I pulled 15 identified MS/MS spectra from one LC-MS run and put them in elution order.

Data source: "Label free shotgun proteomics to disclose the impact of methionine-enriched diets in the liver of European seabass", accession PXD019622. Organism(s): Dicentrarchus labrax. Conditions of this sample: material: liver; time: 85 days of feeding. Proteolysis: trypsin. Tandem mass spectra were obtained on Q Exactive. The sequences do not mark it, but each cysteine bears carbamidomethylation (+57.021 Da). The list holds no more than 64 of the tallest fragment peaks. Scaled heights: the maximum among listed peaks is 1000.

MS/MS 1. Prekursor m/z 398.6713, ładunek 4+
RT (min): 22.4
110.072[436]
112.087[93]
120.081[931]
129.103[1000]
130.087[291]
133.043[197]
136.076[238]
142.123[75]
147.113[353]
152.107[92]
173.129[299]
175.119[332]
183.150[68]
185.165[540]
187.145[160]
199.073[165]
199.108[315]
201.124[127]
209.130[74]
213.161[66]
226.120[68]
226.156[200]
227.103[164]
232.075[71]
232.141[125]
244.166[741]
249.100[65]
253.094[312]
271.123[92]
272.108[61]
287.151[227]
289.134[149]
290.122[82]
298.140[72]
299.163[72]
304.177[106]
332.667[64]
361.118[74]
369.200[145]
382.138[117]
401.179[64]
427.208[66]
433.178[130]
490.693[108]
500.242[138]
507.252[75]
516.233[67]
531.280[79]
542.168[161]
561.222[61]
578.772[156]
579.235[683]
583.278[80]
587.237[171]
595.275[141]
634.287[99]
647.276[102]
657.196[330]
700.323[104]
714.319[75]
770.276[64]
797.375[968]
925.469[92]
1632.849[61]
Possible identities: {"FRCDIDCEHDPK": "strong"}
PTMs: only the fixed ones
Formula: C65H98N20O23S2
Bond coverage: 4 of 11
Neutral mass: 1590.656 Da
Peak labels: 147.11 is y1 | 244.17 is y2 | 304.18 is b2 | 579.24 is b4 | 290.12 is b4^2 | 129.10 is y1-H2O | 130.09 is y1-NH3 | 226.16 is y2-H2O | 287.15 is b2-NH3 | 561.22 is b4-H2O | 382.14 is internal EHD | 542.17 is internal DCEH | 110.07 is Imm-H | 112.09 is Imm-R-NH3 | 120.08 is Imm-F | 133.04 is Imm-C(cam)

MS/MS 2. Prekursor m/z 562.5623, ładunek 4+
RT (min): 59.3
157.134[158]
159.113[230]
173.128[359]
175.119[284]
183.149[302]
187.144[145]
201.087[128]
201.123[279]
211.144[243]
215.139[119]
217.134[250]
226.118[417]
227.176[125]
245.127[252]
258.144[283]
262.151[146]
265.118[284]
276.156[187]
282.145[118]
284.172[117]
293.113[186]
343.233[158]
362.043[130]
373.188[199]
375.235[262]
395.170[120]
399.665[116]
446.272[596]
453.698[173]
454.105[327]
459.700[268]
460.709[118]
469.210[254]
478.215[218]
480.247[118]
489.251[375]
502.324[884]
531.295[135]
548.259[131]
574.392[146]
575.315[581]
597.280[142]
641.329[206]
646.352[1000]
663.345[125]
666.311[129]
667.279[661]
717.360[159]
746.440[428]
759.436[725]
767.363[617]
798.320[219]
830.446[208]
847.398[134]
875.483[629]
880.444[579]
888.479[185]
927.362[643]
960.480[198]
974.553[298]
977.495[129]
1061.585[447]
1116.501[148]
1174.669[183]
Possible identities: {"IGNM[Oxidation]TKPTTIISVEGDKVTVK": "strong"}
PTMs: oxidation on M4
Formula: C97H171N25O33S
Bond coverage: 7 of 20
Neutral mass: 2246.220 Da
Peak labels: 574.39 is y5 | 746.44 is y7 | 875.48 is y8 | 974.55 is y9 | 1061.59 is y10 | 531.30 is y10^2 | 1174.67 is y11 | 960.48 is b9 | 215.14 is y4-NH3^2

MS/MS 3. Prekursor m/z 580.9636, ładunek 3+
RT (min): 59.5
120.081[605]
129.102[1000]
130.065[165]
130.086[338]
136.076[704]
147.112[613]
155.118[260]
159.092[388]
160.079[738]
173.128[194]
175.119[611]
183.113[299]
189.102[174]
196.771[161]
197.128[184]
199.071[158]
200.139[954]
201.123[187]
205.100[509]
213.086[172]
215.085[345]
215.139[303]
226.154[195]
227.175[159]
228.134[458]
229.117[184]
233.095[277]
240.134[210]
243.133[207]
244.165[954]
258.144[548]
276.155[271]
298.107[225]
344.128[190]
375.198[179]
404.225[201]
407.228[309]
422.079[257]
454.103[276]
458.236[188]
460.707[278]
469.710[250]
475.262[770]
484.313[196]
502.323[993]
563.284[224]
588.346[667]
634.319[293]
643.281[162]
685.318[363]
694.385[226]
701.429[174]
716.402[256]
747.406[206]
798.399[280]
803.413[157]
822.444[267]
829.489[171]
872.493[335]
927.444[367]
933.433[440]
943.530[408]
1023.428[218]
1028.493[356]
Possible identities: {"QDGNFVHAGNILATQR": "strong"}
PTMs: none
Formula: C74H117N25O24
Bond coverage: 7 of 15
Neutral mass: 1739.869 Da
Peak labels: 175.12 is y1 | 404.23 is y3 | 475.26 is y4 | 588.35 is y5 | 701.43 is y6 | 872.49 is y8 | 943.53 is y9 | 458.24 is y4-NH3 | 798.40 is y15-NH3^2 | 643.28 is b6-H2O | 1023.43 is b10-NH3 | 120.08 is Imm-F

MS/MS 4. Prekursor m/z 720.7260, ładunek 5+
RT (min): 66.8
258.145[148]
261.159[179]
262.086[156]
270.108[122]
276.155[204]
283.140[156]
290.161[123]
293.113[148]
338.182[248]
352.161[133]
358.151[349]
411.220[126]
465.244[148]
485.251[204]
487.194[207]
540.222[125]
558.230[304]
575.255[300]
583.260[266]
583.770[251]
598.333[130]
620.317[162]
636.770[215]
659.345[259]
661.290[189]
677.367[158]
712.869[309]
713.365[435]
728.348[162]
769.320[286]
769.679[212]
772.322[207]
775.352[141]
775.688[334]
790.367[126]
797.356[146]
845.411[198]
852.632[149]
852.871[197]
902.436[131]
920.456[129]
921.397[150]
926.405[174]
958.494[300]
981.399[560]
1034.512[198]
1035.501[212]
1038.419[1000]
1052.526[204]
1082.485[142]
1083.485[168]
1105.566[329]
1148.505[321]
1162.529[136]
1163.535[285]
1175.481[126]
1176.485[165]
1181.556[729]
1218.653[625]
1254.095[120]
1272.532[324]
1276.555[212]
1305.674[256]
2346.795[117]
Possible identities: {"GHYEAKEEGFQPGGASLHSIMTPHGPDGECFEK": "strong"}
PTMs: only the fixed ones
Formula: C156H227N43O52S2
Bond coverage: 14 of 32
Neutral mass: 3598.594 Da
Peak labels: 276.16 is y2 | 583.26 is y4 | 769.32 is y6 | 981.40 is y8 | 1038.42 is y9 | 1175.48 is y10 | 1272.53 is y11 | 636.77 is y11^2 | 852.87 is y15^2 | 921.40 is y16^2 | 1162.53 is y22^2 | 775.35 is y22^3 | 358.15 is b3 | 487.19 is b4 | 558.23 is b5 | 1148.51 is b10 | 1276.56 is b11 | 258.15 is y2-H2O | 540.22 is b5-H2O | 797.36 is b7-H2O | 926.41 is b8-H2O | 270.11 is internal GPD | 283.14 is internal QPG | 338.18 is internal SLH | 775.69 is y22^3 isotope | 1176.49 is y10 isotope

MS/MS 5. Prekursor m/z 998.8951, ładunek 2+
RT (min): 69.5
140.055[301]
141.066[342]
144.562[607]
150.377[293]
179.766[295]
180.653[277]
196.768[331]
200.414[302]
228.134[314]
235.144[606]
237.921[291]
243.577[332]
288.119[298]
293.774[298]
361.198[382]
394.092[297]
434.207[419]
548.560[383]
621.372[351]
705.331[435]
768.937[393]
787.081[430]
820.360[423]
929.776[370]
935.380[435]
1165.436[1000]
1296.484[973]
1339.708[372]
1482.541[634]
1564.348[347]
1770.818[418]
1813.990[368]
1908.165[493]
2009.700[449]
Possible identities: {"ASELNGEMDDDDTGGEWR": "strong"}
PTMs: none
Formula: C79H117N23O36S
Bond coverage: 8 of 17
Neutral mass: 1995.776 Da
Peak labels: 361.20 is y2 | 705.33 is y6 | 820.36 is y7 | 935.38 is y8 | 1165.44 is y10 | 1296.48 is y11 | 1482.54 is y13 | 288.12 is b3 | 141.07 is b2-H2O

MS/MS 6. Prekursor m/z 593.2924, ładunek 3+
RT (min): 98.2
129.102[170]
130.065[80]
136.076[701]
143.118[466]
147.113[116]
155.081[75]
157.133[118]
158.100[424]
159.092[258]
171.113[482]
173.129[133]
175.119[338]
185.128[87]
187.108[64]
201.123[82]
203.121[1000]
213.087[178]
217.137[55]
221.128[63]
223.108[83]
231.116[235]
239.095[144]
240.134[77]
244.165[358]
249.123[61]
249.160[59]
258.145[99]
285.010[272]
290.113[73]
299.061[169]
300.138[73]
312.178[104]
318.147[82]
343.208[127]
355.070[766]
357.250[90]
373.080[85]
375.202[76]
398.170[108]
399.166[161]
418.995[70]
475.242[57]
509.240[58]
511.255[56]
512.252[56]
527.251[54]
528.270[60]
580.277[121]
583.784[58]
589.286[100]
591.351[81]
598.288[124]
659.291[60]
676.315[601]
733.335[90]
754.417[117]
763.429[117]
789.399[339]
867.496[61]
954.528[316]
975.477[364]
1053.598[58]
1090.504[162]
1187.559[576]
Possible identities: {"VALGSYPDWLSNYHR": "very strong"}
PTMs: none
Formula: C82H116N22O23
Bond coverage: 10 of 14
Neutral mass: 1776.855 Da
Peak labels: 175.12 is y1 | 312.18 is y2 | 475.24 is y3 | 589.29 is y4 | 676.32 is y5 | 789.40 is y6 | 975.48 is y7 | 1090.50 is y8 | 1187.56 is y9 | 171.11 is b2 | 659.29 is y5-NH3 | 143.12 is a2 | 240.13 is internal LGS-H2O | 258.15 is internal LGS | 399.17 is internal PDW | 512.25 is internal PDWL | 136.08 is Imm-Y | 159.09 is Imm-W
Probable second peptide in the scan: MVSLYYALPK [z=2] - 147.11 is y1 | 231.12 is b2 | 244.17 is y2 | 318.15 is b3 | 357.25 is y3 | 591.35 is y5 | 754.42 is y6 | 867.50 is y7 | 954.53 is y8 | 1053.60 is y9

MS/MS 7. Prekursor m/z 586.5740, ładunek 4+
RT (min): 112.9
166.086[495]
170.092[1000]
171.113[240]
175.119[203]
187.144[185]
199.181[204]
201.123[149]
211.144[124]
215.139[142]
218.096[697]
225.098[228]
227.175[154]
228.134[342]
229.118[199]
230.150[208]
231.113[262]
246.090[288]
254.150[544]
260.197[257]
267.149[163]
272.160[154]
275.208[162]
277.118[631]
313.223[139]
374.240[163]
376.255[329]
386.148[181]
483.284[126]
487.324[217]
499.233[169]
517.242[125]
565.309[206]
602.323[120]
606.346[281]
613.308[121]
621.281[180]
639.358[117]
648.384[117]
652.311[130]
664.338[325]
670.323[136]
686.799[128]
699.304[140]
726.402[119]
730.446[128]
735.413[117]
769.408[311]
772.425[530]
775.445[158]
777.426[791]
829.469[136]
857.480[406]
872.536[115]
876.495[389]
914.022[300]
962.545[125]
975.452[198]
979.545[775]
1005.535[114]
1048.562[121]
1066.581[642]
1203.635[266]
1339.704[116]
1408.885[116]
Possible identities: {"NMGTLLGLGLGLHSPLYTETKK": "very strong"}
PTMs: none
Formula: C105H175N27O31S
Bond coverage: 11 of 21
Neutral mass: 2342.267 Da
Peak labels: 275.21 is y2 | 376.26 is y3 | 606.35 is y5 | 769.41 is y6 | 979.55 is y8 | 1066.58 is y9 | 1203.64 is y10 | 602.32 is y10^2 | 772.43 is y14^2 | 857.48 is y16^2 | 914.02 is y17^2 | 246.09 is b2 | 517.24 is b5 | 639.36 is b13^2 | 1048.56 is y9-H2O | 386.15 is b4-H2O | 499.23 is b5-H2O | 670.32 is b7-NH3 | 218.10 is a2 | 228.13 is internal GLG | 254.15 is internal GTL-H2O | 272.16 is internal GTL

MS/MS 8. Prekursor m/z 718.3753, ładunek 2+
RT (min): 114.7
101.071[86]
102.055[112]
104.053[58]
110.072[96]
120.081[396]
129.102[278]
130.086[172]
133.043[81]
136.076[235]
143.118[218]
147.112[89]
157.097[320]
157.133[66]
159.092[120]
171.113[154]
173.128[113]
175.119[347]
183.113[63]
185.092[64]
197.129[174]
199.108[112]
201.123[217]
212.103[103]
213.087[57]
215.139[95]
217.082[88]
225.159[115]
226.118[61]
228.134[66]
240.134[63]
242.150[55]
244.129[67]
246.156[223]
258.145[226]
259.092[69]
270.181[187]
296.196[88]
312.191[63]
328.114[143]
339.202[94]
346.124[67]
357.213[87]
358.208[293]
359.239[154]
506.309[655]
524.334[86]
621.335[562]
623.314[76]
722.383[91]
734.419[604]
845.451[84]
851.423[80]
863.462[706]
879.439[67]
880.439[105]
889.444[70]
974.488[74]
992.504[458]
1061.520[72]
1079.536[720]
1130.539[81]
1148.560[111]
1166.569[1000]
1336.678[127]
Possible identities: {"VGLSSEELDFLAR": "very strong"}
PTMs: none
Formula: C63H102N16O22
Bond coverage: 12 of 12
Neutral mass: 1434.736 Da
Peak labels: 175.12 is y1 | 246.16 is y2 | 359.24 is y3 | 506.31 is y4 | 621.34 is y5 | 734.42 is y6 | 863.46 is y7 | 992.50 is y8 | 1079.54 is y9 | 1166.57 is y10 | 1336.68 is y12 | 157.10 is b2 | 270.18 is b3 | 357.21 is b4 | 845.45 is y7-H2O | 974.49 is y8-H2O | 1061.52 is y9-H2O | 1148.56 is y10-H2O | 339.20 is b4-H2O | 129.10 is a2 | 143.12 is internal GL-CO | 171.11 is internal GL | 173.13 is internal LS-CO | 183.11 is internal LS-H2O | 201.12 is internal LS | 217.08 is internal SE | 240.13 is internal GLS-H2O | 258.15 is internal GLS | 259.09 is internal EE | 328.11 is internal SEE-H2O | 346.12 is internal SEE | 102.06 is Imm-E | 120.08 is Imm-F

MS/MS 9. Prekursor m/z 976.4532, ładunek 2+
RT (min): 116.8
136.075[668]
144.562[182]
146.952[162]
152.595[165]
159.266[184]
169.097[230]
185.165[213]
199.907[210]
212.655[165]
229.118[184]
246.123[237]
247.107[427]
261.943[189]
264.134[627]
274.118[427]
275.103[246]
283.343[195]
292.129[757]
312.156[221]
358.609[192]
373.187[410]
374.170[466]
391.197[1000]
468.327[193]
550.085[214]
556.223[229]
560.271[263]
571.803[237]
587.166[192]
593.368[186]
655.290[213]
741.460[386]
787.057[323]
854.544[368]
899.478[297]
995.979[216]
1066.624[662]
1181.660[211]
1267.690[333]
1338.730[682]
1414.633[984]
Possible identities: {"QYVFPAEEEVAEYYSK": "strong"}
PTMs: none
Formula: C91H126N18O30
Bond coverage: 4 of 15
Neutral mass: 1950.892 Da
Peak labels: 560.27 is y4 | 1414.63 is y12 | 292.13 is b2 | 391.20 is b3 | 274.12 is b2-H2O | 275.10 is b2-NH3 | 373.19 is b3-H2O | 374.17 is b3-NH3 | 264.13 is a2 | 169.10 is internal PA | 229.12 is internal EV | 556.22 is internal PAEEE | 655.29 is internal PAEEEV | 136.08 is Imm-Y

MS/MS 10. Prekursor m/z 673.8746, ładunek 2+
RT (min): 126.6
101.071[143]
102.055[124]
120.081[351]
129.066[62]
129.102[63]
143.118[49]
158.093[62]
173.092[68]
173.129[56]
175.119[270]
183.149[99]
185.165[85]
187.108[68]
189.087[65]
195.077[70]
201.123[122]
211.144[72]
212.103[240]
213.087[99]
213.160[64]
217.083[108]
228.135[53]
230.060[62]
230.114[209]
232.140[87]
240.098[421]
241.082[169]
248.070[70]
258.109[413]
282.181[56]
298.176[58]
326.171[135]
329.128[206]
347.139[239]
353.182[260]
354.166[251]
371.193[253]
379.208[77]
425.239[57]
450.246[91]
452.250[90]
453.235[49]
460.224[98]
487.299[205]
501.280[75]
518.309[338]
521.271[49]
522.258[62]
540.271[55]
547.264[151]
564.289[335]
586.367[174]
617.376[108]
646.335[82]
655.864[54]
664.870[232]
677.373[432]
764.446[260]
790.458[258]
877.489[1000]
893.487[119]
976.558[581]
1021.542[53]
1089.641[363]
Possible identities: {"QEIVSLLNAFGR": "very strong"}
PTMs: none
Formula: C60H99N17O18
Bond coverage: 10 of 11
Neutral mass: 1345.735 Da
Peak labels: 175.12 is y1 | 232.14 is y2 | 379.21 is y3 | 450.25 is y4 | 564.29 is y5 | 677.37 is y6 | 790.46 is y7 | 877.49 is y8 | 976.56 is y9 | 1089.64 is y10 | 258.11 is b2 | 371.19 is b3 | 158.09 is y1-NH3 | 547.26 is y5-NH3 | 240.10 is b2-H2O | 241.08 is b2-NH3 | 353.18 is b3-H2O | 354.17 is b3-NH3 | 452.25 is b4-H2O | 453.24 is b4-NH3 | 540.27 is b5-NH3 | 101.07 is a1 | 230.11 is a2 | 664.87 is prec-H2O^2 | 173.13 is internal SL-CO | 185.17 is internal IV-CO | 187.11 is internal VS | 201.12 is internal SL | 213.16 is internal IV | 228.14 is internal LN | 102.06 is Imm-E | 120.08 is Imm-F

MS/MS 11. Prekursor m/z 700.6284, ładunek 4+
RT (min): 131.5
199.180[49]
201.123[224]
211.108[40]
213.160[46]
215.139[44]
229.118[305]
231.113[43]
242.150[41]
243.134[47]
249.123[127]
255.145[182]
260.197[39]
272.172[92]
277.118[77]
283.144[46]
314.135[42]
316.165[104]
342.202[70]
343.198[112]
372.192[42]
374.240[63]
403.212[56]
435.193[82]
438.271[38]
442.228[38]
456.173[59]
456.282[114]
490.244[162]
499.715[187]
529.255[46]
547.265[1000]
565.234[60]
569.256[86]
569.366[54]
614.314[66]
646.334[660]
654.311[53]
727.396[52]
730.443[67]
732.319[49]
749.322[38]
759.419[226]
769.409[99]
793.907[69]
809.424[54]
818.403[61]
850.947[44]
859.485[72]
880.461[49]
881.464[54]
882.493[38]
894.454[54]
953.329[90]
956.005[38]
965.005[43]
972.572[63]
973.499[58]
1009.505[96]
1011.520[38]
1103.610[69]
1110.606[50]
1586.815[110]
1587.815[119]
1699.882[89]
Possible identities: {"EVIPTDKVEVGFKDIDAAILVGSMPR": "strong"}
PTMs: none
Formula: C125H207N31O39S
Bond coverage: 10 of 25
Neutral mass: 2798.484 Da
Peak labels: 272.17 is y2 | 403.21 is y3 | 490.24 is y4 | 547.27 is y5 | 646.33 is y6 | 759.42 is y7 | 229.12 is b2 | 342.20 is b3 | 882.49 is b8 | 1110.61 is b10 | 255.15 is y2-NH3 | 529.26 is y5-H2O | 211.11 is b2-H2O | 201.12 is a2 | 213.16 is internal VI | 314.14 is internal PTD | 343.20 is internal DKV | 442.23 is internal PTDK | 456.28 is internal KVEV

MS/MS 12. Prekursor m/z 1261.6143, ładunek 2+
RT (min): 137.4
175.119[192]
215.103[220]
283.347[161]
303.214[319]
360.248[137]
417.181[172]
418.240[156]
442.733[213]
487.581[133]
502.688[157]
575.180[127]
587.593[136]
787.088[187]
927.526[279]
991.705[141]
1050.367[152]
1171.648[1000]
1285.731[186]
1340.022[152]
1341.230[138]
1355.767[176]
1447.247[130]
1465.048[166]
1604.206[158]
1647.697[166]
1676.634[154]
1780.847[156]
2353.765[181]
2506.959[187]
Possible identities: {"DVMAFNSDAESALPFPIIADDKR": "strong"}
PTMs: none
Formula: C111H172N28O37S
Bond coverage: 8 of 22
Neutral mass: 2521.214 Da
Peak labels: 175.12 is y1 | 303.21 is y2 | 418.24 is y3 | 927.53 is y8 | 1171.65 is y10 | 1355.77 is y12 | 215.10 is b2 | 417.18 is b4

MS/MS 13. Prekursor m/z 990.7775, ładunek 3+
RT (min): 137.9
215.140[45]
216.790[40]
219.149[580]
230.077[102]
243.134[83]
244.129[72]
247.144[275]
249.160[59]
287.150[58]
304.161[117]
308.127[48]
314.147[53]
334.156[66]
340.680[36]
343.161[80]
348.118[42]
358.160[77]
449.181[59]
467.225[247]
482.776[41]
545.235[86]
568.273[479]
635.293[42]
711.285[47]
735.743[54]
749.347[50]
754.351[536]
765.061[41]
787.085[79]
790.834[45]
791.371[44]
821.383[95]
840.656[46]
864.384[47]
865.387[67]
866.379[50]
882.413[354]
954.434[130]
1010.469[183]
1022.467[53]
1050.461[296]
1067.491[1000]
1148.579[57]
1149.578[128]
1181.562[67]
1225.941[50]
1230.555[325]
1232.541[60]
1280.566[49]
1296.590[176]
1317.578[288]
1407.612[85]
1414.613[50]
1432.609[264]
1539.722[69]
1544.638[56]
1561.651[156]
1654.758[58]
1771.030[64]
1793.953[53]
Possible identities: {"VFWDDKYINDLEDSYGQQWTYER": "very strong"}
PTMs: none
Formula: C136H184N32O44
Bond coverage: 16 of 22
Neutral mass: 2969.311 Da
Peak labels: 304.16 is y2 | 467.23 is y3 | 568.27 is y4 | 754.35 is y5 | 882.41 is y6 | 1010.47 is y7 | 1067.49 is y8 | 1230.56 is y9 | 1317.58 is y10 | 1432.61 is y11 | 1561.65 is y12 | 247.14 is b2 | 791.37 is b6 | 954.43 is b7 | 1181.56 is b9 | 1296.59 is b10 | 865.39 is y6-NH3 | 1050.46 is y8-NH3 | 1414.61 is y11-H2O | 1544.64 is y12-NH3 | 219.15 is a2 | 215.14 is internal LE-CO | 230.08 is internal ND | 243.13 is internal LE | 244.13 is internal DK | 308.13 is internal SYG | 314.15 is internal GQQ | 334.16 is internal FW | 343.16 is internal IND | 358.16 is internal DLE | 449.18 is internal FWD | 545.24 is internal WDDK

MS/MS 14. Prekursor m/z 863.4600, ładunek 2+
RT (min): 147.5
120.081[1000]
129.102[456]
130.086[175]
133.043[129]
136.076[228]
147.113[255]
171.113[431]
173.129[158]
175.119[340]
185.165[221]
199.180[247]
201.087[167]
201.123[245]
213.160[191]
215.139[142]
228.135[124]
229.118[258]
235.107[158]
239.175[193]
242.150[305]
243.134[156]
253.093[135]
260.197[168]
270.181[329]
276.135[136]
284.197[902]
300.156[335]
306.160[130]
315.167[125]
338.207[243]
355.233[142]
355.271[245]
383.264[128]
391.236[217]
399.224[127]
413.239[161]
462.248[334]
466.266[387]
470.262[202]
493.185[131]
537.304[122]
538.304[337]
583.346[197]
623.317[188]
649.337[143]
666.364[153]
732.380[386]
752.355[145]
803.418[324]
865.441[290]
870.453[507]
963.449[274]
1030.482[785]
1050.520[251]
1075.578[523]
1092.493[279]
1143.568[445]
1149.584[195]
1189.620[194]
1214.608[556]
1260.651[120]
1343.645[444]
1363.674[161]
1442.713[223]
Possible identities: {"IGLVEALCGFQFMLK": "very strong"}
PTMs: only the fixed ones
Formula: C80H128N18O20S2
Bond coverage: 12 of 14
Neutral mass: 1724.905 Da
Peak labels: 147.11 is y1 | 260.20 is y2 | 391.24 is y3 | 538.30 is y4 | 666.36 is y5 | 870.45 is y7 | 1030.48 is y8 | 1143.57 is y9 | 1214.61 is y10 | 1343.65 is y11 | 1442.71 is y12 | 171.11 is b2 | 284.20 is b3 | 383.26 is b4 | 583.35 is b6 | 129.10 is y1-H2O | 130.09 is y1-NH3 | 649.34 is y5-NH3 | 355.27 is a4 | 185.17 is internal LV-CO | 201.09 is internal EA | 201.12 is internal VE-CO | 213.16 is internal LV | 229.12 is internal VE | 270.18 is internal GLV | 276.14 is internal FQ | 300.16 is internal VEA | 399.22 is internal GLVE | 413.24 is internal LVEA | 493.19 is internal CGFQ | 120.08 is Imm-F | 133.04 is Imm-C(cam)

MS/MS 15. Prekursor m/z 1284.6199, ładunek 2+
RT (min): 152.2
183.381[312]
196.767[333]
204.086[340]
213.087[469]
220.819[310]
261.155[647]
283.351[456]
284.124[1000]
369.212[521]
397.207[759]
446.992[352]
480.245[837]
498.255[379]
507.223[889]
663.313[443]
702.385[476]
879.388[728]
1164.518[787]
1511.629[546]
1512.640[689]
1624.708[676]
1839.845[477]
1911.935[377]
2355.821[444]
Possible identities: {"YGIPDALTILSEMGEVTDGVMDNK": "strong"}
PTMs: none
Formula: C110H178N26O40S2
Bond coverage: 7 of 23
Neutral mass: 2567.225 Da
Peak labels: 261.16 is y2 | 507.22 is y4 | 663.31 is y6 | 879.39 is y8 | 1164.52 is y11 | 1511.63 is y14 | 1624.71 is y15 | 284.12 is internal PDA | 397.21 is internal IPDA | 498.26 is internal PDALT | 1512.64 is y14 isotope